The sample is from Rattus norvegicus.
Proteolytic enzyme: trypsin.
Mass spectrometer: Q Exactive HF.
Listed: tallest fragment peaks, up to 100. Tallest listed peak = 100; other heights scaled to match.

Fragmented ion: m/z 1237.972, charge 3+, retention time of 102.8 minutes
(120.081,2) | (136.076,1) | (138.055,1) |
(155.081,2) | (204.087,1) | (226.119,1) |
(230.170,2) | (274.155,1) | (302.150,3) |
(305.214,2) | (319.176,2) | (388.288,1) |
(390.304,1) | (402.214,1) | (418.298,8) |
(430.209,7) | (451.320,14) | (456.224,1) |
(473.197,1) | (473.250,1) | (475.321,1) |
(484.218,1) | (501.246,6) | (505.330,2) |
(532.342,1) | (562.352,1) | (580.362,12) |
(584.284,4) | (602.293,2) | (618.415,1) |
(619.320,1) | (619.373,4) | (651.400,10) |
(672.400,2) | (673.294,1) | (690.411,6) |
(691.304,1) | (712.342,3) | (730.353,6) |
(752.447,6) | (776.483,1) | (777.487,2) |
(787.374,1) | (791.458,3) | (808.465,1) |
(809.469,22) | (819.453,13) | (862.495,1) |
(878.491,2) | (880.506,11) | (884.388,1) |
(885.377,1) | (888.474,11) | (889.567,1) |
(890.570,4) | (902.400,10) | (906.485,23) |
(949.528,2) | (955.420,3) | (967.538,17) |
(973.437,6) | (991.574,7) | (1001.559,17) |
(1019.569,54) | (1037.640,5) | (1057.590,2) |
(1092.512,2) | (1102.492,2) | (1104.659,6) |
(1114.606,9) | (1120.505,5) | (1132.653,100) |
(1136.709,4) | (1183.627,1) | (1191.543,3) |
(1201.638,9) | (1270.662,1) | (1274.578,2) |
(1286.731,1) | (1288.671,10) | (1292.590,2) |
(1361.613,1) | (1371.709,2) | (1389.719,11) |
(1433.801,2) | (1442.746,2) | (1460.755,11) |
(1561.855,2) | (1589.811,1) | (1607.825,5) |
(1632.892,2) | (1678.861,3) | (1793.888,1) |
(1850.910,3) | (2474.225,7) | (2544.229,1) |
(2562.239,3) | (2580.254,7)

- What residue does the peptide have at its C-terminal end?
  The residue is lysine (K).

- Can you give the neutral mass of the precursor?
  A neutral mass of 3710.894 Da follows from (m/z − 1.00728) × 3.

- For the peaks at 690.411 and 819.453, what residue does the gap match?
  gap=129.042; residue=glutamate (E); residue mass=129.043

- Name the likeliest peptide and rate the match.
  #1 [+304.2071]-LGGSAESLIPGFQATQGDAFATSSFSAGTAEK[+304.2071]: 99%

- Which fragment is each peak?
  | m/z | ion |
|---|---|
| 120.081 | immonium F |
| 155.081 | int(PG) |
| 302.150 | int(PGF) |
| 305.214 | whole tag |
| 390.304 | a1 |
| 418.298 | b1 |
| 430.209 | int(PGFQ) |
| 451.320 | y1 |
| 475.321 | b2 |
| 501.246 | int(PGFQA) |
| 532.342 | b3 |
| 562.352 | y2-H2O |
| 580.362 | y2 |
| 602.293 | int(PGFQAT) |
| 619.373 | b4 |
| 651.400 | y3 |
| 672.400 | b5-H2O |
| 690.411 | b5 |
| 752.447 | y4 |
| 791.458 | y5-H2O |
| 809.469 | y5 |
| 819.453 | b6 |
| 862.495 | y6-H2O |
| 878.491 | a7 |
| 880.506 | y6 |
| 888.474 | b7-H2O |
| 906.485 | b7 |
| 949.528 | y7-H2O |
| 967.538 | y7 |
| 991.574 | a8 |
| 1001.559 | b8-H2O |
| 1019.569 | b8 |
| 1104.659 | a9 |
| 1114.606 | y8 |
| 1132.653 | b9 |
| 1183.627 | y9-H2O |
| 1201.638 | y9 |
| 1270.662 | y10-H2O |
| 1286.731 | b11 |
| 1288.671 | y10 |
| 1371.709 | y11-H2O |
| 1389.719 | y11 |
| 1433.801 | b12 |
| 1442.746 | y12-H2O |
| 1460.755 | y12 |
| 1561.855 | b13 |
| 1589.811 | y13-H2O |
| 1607.825 | y13 |
| 1632.892 | b14 |
| 1678.861 | y14 |
| 1793.888 | y15 |
| 1850.910 | y16 |
| 2562.239 | y23-H2O |
| 2580.254 | y23 |

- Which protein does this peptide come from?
  AP2-associated protein kinase 1 (Aak1, P0C1X8), residues 729 to 760; the same sequence is also encoded elsewhere (other genes: 1).

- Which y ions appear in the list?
  y1, y2, y3, y4, y5, y6, y7, y8, y9, y10, y11, y12, y13, y14, y15, y16 and y23.

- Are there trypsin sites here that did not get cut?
  No missed sites.